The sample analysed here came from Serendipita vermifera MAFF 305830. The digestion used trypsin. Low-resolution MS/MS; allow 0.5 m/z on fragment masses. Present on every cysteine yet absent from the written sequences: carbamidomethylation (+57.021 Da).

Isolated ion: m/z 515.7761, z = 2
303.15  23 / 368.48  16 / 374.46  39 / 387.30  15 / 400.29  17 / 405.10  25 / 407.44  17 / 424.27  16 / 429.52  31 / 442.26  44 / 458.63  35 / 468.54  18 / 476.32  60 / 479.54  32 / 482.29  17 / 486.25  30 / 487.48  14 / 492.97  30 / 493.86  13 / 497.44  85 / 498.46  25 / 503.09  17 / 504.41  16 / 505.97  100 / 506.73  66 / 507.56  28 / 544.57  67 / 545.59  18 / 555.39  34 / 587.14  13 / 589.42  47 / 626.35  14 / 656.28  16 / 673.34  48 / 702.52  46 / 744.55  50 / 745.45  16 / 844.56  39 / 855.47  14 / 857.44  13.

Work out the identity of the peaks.
y4+ = 476.32; y5+ = 589.42; y6+ = 702.52; b5+ = 442.26; y8+ = 844.56; b6+ = 555.39; b5-H2O+ = 424.27; y3-H2O+ or y7++ = 387.30; b7+ = 626.35

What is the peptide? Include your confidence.
ADAALLAEEK 0.99